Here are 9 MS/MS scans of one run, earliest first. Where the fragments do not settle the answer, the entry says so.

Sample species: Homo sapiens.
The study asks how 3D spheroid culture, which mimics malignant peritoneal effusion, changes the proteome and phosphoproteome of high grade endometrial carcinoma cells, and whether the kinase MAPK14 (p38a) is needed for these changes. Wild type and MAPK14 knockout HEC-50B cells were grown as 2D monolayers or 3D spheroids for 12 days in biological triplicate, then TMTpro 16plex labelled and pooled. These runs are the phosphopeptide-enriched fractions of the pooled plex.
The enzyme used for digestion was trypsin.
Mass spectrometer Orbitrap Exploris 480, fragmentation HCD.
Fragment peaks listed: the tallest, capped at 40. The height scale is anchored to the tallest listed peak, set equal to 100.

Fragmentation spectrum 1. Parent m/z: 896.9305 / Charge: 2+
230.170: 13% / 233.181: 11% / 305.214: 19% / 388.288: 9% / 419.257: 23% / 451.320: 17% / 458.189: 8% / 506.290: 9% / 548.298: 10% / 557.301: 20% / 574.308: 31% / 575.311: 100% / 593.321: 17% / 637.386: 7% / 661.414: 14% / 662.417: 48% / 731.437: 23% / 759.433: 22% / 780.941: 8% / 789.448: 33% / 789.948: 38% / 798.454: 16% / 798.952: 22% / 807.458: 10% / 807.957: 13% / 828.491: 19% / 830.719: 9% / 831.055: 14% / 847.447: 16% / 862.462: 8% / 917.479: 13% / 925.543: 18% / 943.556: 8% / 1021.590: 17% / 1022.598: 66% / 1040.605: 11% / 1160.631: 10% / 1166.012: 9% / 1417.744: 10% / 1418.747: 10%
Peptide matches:
#1 (tmtpro)-NSS(ph)PPPS(ph)PNK(tmtpro) - near certain, 99%
Mods: a TMTpro tag on the N-terminus, phosphorylation on S3, phosphorylation on S7 and a TMTpro tag on K10 | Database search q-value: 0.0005 | Observed mass: 1791.846 Da | Order not shown by the fragments: S3-S7, P8-N9
Annotation: y1 at 451.320, y3 at 662.417, b1 at 419.257, b2 at 506.290, y4-H3PO4 at 731.437, y5-H3PO4 at 828.491, y6-H3PO4 at 925.543, y7-H3PO4 at 1022.598, b3-H3PO4 at 575.311, whole tag at 305.214

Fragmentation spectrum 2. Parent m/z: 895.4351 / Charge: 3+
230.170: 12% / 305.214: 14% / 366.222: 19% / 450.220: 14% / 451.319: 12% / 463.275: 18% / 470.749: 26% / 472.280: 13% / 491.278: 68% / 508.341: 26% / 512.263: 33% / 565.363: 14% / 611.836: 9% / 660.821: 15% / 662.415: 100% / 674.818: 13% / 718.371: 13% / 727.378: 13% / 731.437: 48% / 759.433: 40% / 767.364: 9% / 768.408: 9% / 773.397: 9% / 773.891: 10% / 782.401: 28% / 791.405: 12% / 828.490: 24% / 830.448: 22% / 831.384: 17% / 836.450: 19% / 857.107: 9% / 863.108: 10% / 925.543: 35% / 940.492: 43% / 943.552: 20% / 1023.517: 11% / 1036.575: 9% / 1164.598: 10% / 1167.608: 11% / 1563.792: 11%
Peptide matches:
#1 (tmtpro)-ADHRSS(ph)PNVANQPPS(ph)PGGK(tmtpro) - very likely, 90%
#2 (tmtpro)-ADHRS(ph)SPNVANQPPS(ph)PGGK(tmtpro) - long shot, 10%
Positional isomers that this scan does not fully resolve.
Mods: a TMTpro tag on the N-terminus, phosphorylation on S6, phosphorylation on S15 and a TMTpro tag on K19 | Observed mass: 2683.283 Da | Order not shown by the fragments: A1-D2, H3-N8, A10-N11, P13-S15
Annotation (top candidate): y1 at 451.319, y2 at 508.341, y3 at 565.363, y4 at 662.415, y7 at 1023.517, y7(2+) at 512.263, y11(2+) at 718.371, b2 at 491.278, b9(2+) at 674.818, b11(2+) at 767.364, b12(2+) at 831.384, y5-H3PO4 at 731.437, y5-H3PO4(2+) at 366.222, y6-H3PO4 at 828.490, y7-H3PO4 at 925.543, b6-H3PO4 at 940.492, b6-H3PO4(2+) at 470.749, b12-H3PO4 at 1563.792, b12-H3PO4(2+) at 782.401, whole tag at 305.214

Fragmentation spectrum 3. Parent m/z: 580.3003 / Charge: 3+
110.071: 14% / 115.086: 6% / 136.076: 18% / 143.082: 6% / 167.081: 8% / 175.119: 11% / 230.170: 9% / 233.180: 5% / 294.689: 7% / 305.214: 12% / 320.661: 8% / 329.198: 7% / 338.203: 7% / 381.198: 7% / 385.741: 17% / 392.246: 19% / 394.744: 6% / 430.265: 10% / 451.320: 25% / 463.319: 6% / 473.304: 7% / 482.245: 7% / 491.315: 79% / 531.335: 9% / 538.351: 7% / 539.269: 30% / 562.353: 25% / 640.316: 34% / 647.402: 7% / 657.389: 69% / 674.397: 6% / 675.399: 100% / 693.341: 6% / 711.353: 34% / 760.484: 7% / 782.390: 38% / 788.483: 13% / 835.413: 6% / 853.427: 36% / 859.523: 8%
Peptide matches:
#1 (tmtpro)-SVPSIAAATGTHS(ph)R - very likely, 90%
#2 (tmtpro)-SVPSIAAATGT(ph)HSR - long shot, 10%
Positional isomers that this scan does not fully resolve.
Mods: a TMTpro tag on the N-terminus and phosphorylation on S13 | Observed mass: 1737.879 Da | Order not shown by the fragments: P3-S4, A7-S13
Annotation (top candidate): y1 at 175.119, b1 at 392.246, b2 at 491.315, b4 at 675.399, b5 at 788.483, b6 at 859.523, y3-H3PO4 at 381.198, y4-H3PO4 at 482.245, y5-H3PO4 at 539.269, y6-H3PO4 at 640.316, y6-H3PO4(2+) at 320.661, y7-H3PO4 at 711.353, y8-H3PO4 at 782.390, y9-H3PO4 at 853.427, b2-H2O at 473.304, b4-H2O at 657.389, a2 at 463.319, a4 at 647.402, a5 at 760.484, internal AA-CO at 115.086, internal AA at 143.082, Imm-H at 110.071, whole tag at 305.214

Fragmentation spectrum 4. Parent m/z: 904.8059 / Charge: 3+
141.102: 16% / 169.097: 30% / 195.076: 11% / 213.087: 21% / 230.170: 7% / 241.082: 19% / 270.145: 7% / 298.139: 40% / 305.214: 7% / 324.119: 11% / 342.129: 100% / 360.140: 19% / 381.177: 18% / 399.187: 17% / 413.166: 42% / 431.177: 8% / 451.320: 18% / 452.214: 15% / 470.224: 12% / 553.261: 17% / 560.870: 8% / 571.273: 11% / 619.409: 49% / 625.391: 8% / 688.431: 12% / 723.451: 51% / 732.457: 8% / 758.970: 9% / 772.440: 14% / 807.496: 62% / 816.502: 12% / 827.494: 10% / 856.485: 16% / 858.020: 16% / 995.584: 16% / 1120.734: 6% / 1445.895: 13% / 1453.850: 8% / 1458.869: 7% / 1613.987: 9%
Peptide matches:
#1 (ac)-SETAPAETATPAPVEK(tmtpro)S(ph)PAK(tmtpro) - near certain, 99%
Mods: acetylation on the N-terminus, a TMTpro tag on K16, phosphorylation on S17 and a TMTpro tag on K20 | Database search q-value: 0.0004 | Observed mass: 2711.396 Da | Order not shown by the fragments: S1-T3, P5-T10, P11-A12, P13-S17, P18-A19
Annotation: y1 at 451.320, y3 at 619.409, y8(2+) at 772.440, y10(2+) at 856.485, b3 at 360.140, b4 at 431.177, y4-H3PO4 at 688.431, y5-H3PO4 at 1120.734, y5-H3PO4(2+) at 560.870, y6-H3PO4(2+) at 625.391, y8-H3PO4 at 1445.895, y8-H3PO4(2+) at 723.451, y9-H3PO4(2+) at 758.970, y10-H3PO4 at 1613.987, y10-H3PO4(2+) at 807.496, y11-H3PO4(2+) at 858.020, b2-H2O at 241.082, b3-H2O at 342.129, b4-H2O at 413.166, internal AP-CO at 141.102, internal AP at 169.097, internal TAP at 270.145, internal PAE at 298.139, internal ETAP at 399.187, internal PAETA at 470.224, internal PAETAT at 571.273, whole tag at 305.214

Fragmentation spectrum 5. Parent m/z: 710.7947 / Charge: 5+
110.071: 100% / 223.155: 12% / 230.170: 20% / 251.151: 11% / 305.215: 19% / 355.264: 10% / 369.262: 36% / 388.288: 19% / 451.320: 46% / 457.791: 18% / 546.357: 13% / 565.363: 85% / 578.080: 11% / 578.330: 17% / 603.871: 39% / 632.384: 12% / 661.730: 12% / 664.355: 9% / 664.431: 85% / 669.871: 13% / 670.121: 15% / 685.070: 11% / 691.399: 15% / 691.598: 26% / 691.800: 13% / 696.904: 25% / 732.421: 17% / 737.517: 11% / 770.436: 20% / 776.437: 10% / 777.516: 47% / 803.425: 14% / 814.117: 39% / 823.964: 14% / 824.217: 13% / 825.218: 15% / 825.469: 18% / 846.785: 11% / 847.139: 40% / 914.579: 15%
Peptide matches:
#1 (tmtpro)-K(tmtpro)PSGLNGEASK(tmtpro)S(ph)QEMVHLVNK(tmtpro) - toss-up, 40%
#2 (tmtpro)-K(tmtpro)PSGLNGEAS(ph)K(tmtpro)SQEMVHLVNK(tmtpro) - toss-up, 40%
#3 (tmtpro)-K(tmtpro)PS(ph)GLNGEASK(tmtpro)SQEMVHLVNK(tmtpro) - long shot, 5%
Positional isomers that this scan does not fully resolve.
Observed mass: 3548.937 Da
Annotation (top candidate): y1 at 451.320, y2 at 565.363, y3 at 664.431, y4 at 777.516, y5 at 914.579, y5(2+) at 457.791, b1 at 737.517, b1(2+) at 369.262, b5(2+) at 546.357, internal HL-CO at 223.155, internal HL at 251.151, Imm-H at 110.071, whole tag at 305.215

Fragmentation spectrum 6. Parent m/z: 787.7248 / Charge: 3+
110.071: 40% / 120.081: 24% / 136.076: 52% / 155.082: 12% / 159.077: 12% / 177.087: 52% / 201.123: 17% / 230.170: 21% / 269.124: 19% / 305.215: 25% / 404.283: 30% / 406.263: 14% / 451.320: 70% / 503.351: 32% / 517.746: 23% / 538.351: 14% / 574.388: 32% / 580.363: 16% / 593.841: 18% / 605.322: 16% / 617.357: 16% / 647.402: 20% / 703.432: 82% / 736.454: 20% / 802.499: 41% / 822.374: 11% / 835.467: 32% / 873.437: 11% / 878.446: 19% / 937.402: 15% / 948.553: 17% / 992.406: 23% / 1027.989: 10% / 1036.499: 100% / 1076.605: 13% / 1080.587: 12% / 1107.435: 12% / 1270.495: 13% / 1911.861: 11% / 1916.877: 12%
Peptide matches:
#1 (tmtpro)-VVAEVYDQERFDNSDLSA - near certain, 99%
Mods: a TMTpro tag on the N-terminus | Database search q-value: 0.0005 | Observed mass: 2360.153 Da | Order not shown by the fragments: Y6-D7, Q8-D12, N13-D15, S17-A18
Annotation: y2 at 177.087, b1 at 404.283, b2 at 503.351, b3 at 574.388, b4 at 703.432, b5 at 802.499, b7 at 1080.587, b12(2+) at 878.446, b15(2+) at 1036.499, y2-H2O at 159.077, b15-NH3(2+) at 1027.989, internal LS at 201.123, Imm-F at 120.081, Imm-Y at 136.076, whole tag at 305.215

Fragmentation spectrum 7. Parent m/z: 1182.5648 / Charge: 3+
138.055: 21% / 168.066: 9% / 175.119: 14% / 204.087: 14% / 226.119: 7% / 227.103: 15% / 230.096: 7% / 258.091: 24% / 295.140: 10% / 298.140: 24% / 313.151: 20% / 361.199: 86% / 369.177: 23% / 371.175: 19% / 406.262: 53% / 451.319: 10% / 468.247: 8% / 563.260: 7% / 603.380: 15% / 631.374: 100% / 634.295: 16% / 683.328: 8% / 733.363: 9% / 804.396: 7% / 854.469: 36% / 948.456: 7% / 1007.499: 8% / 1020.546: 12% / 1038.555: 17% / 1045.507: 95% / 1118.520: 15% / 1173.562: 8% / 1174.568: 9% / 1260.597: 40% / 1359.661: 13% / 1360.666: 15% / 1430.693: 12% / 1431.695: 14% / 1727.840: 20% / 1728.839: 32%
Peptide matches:
#1 (tmtpro)-TPQPGS(ph)PSPNTPC(cam)LPEAAVSQPGSAVASDWR - very likely, 95%
Mods: a TMTpro tag on the N-terminus, phosphorylation on S6 and carbamidomethylation on C13 | Observed mass: 3544.673 Da | Order not shown by the fragments: P2-Q3, P4-L14, P15-A17, G23-S24, S28-D29
Annotation: y1 at 175.119, y2 at 361.199, y4 at 563.260, y5 at 634.295, y6 at 733.363, y7 at 804.396, y9 at 948.456, y10 at 1045.507, y11 at 1173.562, y12 at 1260.597, y13 at 1359.661, y14 at 1430.693, y17 at 1727.840, b1 at 406.262, b3 at 631.374, b6-H3PO4 at 854.469, b8-H3PO4 at 1038.555, b8-H2O at 1118.520, a3 at 603.380, internal PQ at 226.119, internal PE at 227.103, internal PC(cam)-CO at 230.096, internal PC(cam) at 258.091, internal PNT-H2O at 295.140, internal PEA at 298.140, internal PNT at 313.151, internal PEAA at 369.177, internal PC(cam)L at 371.175, internal PEAAV at 468.247, y11 iso1 at 1174.568, y13 iso1 at 1360.666, y14 iso1 at 1431.695, y17 iso1 at 1728.839

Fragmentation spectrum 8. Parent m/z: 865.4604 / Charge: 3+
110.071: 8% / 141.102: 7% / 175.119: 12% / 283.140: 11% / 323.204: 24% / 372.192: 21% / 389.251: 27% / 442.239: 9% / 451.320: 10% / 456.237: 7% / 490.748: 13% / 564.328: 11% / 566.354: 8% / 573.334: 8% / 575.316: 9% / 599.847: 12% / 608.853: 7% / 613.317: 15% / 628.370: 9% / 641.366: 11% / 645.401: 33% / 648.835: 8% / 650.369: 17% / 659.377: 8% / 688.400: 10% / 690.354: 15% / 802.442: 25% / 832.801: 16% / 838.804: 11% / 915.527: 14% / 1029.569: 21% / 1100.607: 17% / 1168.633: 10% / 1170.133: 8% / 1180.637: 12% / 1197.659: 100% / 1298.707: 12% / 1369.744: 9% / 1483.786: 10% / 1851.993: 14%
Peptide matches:
#1 (tmtpro)-TRT(ph)PASINATPANINLADLTR - toss-up, 60%
#2 (tmtpro)-T(ph)RTPASINATPANINLADLTR - long shot, 35%
Positional isomers that this scan does not fully resolve.
Observed mass: 2593.359 Da
Annotation (top candidate): y1 at 175.119, y3 at 389.251, y5 at 575.316, y6 at 688.400, y7 at 802.442, y8 at 915.527, y9 at 1029.569, y10 at 1100.607, y11 at 1197.659, y12 at 1298.707, y13 at 1369.744, y14 at 1483.786, y18 at 1851.993, b3(2+) at 372.192, b5(2+) at 456.237, b8(2+) at 613.317, b9(2+) at 648.835, y11-NH3 at 1180.637, b3-H3PO4 at 645.401, b3-H3PO4(2+) at 323.204, b6-H2O(2+) at 490.748, b8-H3PO4(2+) at 564.328, b9-H3PO4(2+) at 599.847, b10-H3PO4(2+) at 650.369, b10-H2O(2+) at 690.354, p-H3PO4(3+) at 832.801, internal PAN at 283.140

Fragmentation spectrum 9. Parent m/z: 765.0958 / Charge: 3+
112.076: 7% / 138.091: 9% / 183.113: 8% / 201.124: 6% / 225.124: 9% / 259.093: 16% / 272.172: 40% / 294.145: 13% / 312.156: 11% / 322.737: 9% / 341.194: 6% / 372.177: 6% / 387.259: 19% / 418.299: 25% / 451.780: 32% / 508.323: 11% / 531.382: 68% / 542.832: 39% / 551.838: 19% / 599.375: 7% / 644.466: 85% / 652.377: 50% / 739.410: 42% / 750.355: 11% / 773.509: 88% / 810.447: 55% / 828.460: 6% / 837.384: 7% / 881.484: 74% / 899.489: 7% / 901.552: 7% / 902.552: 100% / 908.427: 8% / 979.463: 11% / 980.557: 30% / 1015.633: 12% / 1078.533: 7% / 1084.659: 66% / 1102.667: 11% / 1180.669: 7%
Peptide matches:
#1 (tmtpro)-IIIEELSLVAASPTLS(ph)PR - near certain, 98%
Mods: a TMTpro tag on the N-terminus and phosphorylation on S16 | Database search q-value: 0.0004 | Observed mass: 2292.266 Da | Order not shown by the fragments: P13-S16, P17-R18
Annotation: y2 at 272.172, y6 at 750.355, y7 at 837.384, y8 at 908.427, y9 at 979.463, y10 at 1078.533, b1 at 418.299, b2 at 531.382, b3 at 644.466, b4 at 773.509, b5 at 902.552, b6 at 1015.633, b7 at 1102.667, y3-H3PO4 at 341.194, y6-H3PO4 at 652.377, y7-H3PO4 at 739.410, y8-H3PO4 at 810.447, y9-H3PO4 at 881.484, y10-H3PO4 at 980.557, y12-H3PO4 at 1180.669, b7-H2O at 1084.659, internal LS-H2O at 183.113, internal LS at 201.124, internal EE at 259.093, internal IEE at 372.177